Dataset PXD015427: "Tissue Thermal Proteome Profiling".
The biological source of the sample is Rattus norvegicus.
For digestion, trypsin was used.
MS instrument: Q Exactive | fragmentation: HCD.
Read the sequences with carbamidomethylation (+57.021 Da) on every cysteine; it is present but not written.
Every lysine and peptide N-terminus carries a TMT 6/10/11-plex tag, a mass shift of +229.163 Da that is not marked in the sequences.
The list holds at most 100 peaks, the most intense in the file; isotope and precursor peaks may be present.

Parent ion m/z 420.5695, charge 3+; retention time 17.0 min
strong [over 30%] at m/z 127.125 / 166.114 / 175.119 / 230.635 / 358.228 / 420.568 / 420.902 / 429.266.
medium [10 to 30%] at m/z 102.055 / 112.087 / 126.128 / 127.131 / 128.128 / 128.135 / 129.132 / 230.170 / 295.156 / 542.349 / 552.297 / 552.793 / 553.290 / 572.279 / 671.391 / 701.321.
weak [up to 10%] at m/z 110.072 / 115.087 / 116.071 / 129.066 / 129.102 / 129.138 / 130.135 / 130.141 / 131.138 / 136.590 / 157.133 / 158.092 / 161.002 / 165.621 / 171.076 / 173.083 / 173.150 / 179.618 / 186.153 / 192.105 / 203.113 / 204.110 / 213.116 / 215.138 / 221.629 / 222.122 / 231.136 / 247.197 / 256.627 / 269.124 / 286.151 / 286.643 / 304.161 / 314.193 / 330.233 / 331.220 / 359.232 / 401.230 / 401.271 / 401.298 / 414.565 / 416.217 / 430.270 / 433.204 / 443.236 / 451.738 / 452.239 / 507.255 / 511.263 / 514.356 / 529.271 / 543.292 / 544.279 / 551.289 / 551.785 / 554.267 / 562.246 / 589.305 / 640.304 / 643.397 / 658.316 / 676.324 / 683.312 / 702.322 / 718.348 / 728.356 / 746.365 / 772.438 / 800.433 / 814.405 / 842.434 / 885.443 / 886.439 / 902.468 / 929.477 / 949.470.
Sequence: QALEEERR
ID confidence: 0.99
Chemical formula: C49[13C]4H91N16[15N]O18
Calculated mass: 1258.6833 Da
Precursor error: +2.7 ppm
Explained intensity: 80%
Bonds covered: 7 of 7
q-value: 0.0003
Source protein: Pleckstrin homology-like domain family B member 1 (Phldb1, Q63312)
Organism: Rattus norvegicus
Peaks accounted for: y1 +R at 175.119 | y2 +R at 331.220 | y2(2+) at 166.114 | y3(2+) +E at 230.635 | y4 +E at 589.305 | y4(2+) at 295.156 | y5 +E at 718.348 | y6(2+) +L at 416.217 | y7 +A at 902.468 | y7(2+) at 451.738 | b1 +Q at 358.228 | b2 +A at 429.266 | b3 +L at 542.349 | b4 +E at 671.391 | b5 +E at 800.433 | b6 +E at 929.477 | b7(2+) +R at 543.292 | y1-NH3 at 158.092 | y2-NH3 at 314.193 | y3-NH3 at 443.236 | y3-H2O(2+) at 221.629 | y3-NH3(2+) at 222.122 | y4-NH3 at 572.279 | y4-H2O(2+) at 286.151 | y4-NH3(2+) at 286.643 | y5-NH3 at 701.321 | y6-NH3 at 814.405 | y7-NH3 at 885.443 | a1 at 330.233 | a2 at 401.271 | a3 at 514.356 | a4 at 643.397 | a5 at 772.438 | precursor-H2O(3+) at 414.565 | precursor(3+) at 420.568 | imm. E at 102.055 | imm. R-NH3 at 112.087 | tag ion at 230.170 | reporter at 126.128 | reporter at 127.125 | reporter at 127.131 | reporter at 128.128 | reporter at 128.135 | reporter at 129.132 | reporter at 129.138 | reporter at 130.135 | reporter at 130.141 | reporter at 131.138 | y3(2+) isotope at 231.136 | b1 isotope at 359.232 | precursor(3+) isotope at 420.902 | b2 isotope at 430.270 | y7(2+) isotope at 452.239 | y5-NH3 isotope at 702.322 | y7-NH3 isotope at 886.439